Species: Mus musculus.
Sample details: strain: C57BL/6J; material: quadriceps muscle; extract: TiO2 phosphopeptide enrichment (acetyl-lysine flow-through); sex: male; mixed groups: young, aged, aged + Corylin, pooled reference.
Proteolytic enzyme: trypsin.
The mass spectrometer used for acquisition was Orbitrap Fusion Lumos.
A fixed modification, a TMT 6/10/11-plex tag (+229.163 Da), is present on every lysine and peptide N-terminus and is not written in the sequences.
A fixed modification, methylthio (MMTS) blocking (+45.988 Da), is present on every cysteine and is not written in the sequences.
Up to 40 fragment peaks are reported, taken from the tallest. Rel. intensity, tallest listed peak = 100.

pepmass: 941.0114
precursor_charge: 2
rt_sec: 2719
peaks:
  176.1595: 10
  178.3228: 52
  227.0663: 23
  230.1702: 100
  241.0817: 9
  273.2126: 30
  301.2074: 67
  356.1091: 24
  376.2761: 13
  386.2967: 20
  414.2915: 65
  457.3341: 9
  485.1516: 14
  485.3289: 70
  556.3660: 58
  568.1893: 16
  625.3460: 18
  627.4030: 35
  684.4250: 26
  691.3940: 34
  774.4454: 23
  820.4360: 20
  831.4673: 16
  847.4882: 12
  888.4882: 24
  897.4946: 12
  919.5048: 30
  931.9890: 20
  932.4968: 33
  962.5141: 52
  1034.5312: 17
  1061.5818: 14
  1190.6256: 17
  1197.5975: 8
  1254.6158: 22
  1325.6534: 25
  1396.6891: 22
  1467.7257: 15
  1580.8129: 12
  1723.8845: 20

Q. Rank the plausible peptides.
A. ALAAAGYDVEKNNS
Confidence: 0.99

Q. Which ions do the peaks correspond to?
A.
| m/z | ion |
|---|---|
| 230.1702 | tag ion |
| 273.2126 | a1 |
| 301.2074 | b1 |
| 386.2967 | a2 |
| 414.2915 | b2 |
| 457.3341 | a3 |
| 485.3289 | b3 |
| 556.3660 | b4 |
| 627.4030 | b5 |
| 684.4250 | b6 |
| 691.3940 | y4 |
| 774.4454 | b11^2 |
| 820.4360 | y5 |
| 831.4673 | b12^2 |
| 847.4882 | b7 |
| 888.4882 | b13^2 |
| 919.5048 | y6 |
| 932.4968 | precursor-NH3^2 |
| 962.5141 | b8 |
| 1034.5312 | y7 |
| 1061.5818 | b9 |
| 1190.6256 | b10 |
| 1197.5975 | y8 |
| 1254.6158 | y9 |
| 1325.6534 | y10 |
| 1396.6891 | y11 |
| 1467.7257 | y12 |
| 1580.8129 | y13 |

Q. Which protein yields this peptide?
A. Histone H1.2 (H1-2, P15864), residues 65 to 78 (not unique: other genes encoding it, 4).

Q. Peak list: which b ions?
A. b1, b2, b3, b4, b5, b6, b7, b8, b9, b10, b11, b12 and b13.

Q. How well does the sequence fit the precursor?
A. Referenced to the computed m/z of 941.0095, the error is +2.0 ppm.